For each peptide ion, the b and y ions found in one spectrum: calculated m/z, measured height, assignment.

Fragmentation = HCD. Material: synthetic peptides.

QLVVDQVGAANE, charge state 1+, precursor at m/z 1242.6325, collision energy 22
242.150 : 23 b2
262.103 : 16 y2
333.140 : 10 y3
341.218 : 78 b3
404.178 : 13 y4
440.287 : 90 b4
461.199 : 81 y5
555.314 : 136 b5
560.267 : 247 y6
683.372 : 469 b6
688.326 : 242 y7
782.441 : 999 b7
803.353 : 248 y8
839.462 : 194 b8
902.421 : 172 y9
910.499 : 570 b9
981.536 : 714 b10
1001.490 : 98 y10
1095.579 : 271 b11
1114.574 : 9 y11

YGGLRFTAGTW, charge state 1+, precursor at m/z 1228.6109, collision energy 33
205.097 : 160 y1
221.092 : 123 b2
278.114 : 802 b3
306.145 : 128 y2
391.198 : 247 b4
434.203 : 49 y4
535.251 : 50 y5
547.299 : 999 b5
682.320 : 65 y6
694.367 : 160 b6
795.415 : 118 b7
866.452 : 88 b8
923.473 : 117 b9
951.505 : 42 y8
1008.526 : 95 y9
1024.521 : 329 b10
1065.548 : 92 y10

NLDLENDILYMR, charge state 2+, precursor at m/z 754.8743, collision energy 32
175.119 : 996 y1
228.134 : 466 b2
343.161 : 260 b3
582.307 : 436 y4
585.288 : 245 b5
695.391 : 426 y5
924.461 : 709 y7
1053.503 : 780 y8
1166.587 : 418 y9
1281.614 : 999 y10

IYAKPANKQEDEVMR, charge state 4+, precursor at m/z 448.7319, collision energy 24
175.119 : 47 y1
277.155 : 226 b2
306.159 : 37 y2
348.192 : 9 b3
405.228 : 39 y3
420.219 : 8 b11^3
439.547 : 60 y11^3
443.761 : 20 b8^2
453.703 : 8 y7^2
463.233 : 10 b12^3
482.245 : 62 y12^3
505.924 : 266 y13^3
517.750 : 8 y8^2
534.270 : 35 y4
560.279 : 999 y14^3
572.311 : 30 b10^2
574.772 : 14 y9^2
610.290 : 14 y10^2
649.297 : 22 y5
658.817 : 441 y11^2
694.346 : 12 b12^2
722.864 : 23 y12^2
758.383 : 9 y13^2
778.340 : 21 y6
906.399 : 11 y7

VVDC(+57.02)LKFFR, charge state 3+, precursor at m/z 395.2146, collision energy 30
175.119 : 194 y1
199.144 : 74 b2
299.179 : 30 y4^2
322.187 : 194 y2
355.721 : 54 y5^2
435.736 : 724 y6^2
469.256 : 759 y3
493.250 : 999 y7^2
542.784 : 571 y8^2
597.351 : 878 y4
710.435 : 556 y5
870.465 : 244 y6
985.492 : 180 y7

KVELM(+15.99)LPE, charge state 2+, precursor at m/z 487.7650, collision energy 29
148.060 : 32 y1
228.171 : 8 b2
245.113 : 999 y2
309.170 : 78 b5^2
357.213 : 22 b3
358.197 : 66 y3
365.712 : 9 b6^2
414.238 : 7 b7^2
470.297 : 49 b4
505.233 : 4 y4
617.333 : 138 b5
730.417 : 429 b6

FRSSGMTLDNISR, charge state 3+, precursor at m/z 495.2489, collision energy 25
175.119 : 82 y1
262.151 : 156 y2
359.198 : 33 y6^2
375.235 : 98 y3
384.179 : 153 b7^2
409.722 : 77 y7^2
489.278 : 999 y4
498.234 : 30 b9^2
535.262 : 111 b5
604.305 : 955 y5
666.303 : 403 b6
717.389 : 308 y6
767.350 : 391 b7
818.437 : 128 y7
880.435 : 39 b8
995.461 : 34 b9
1109.504 : 23 b10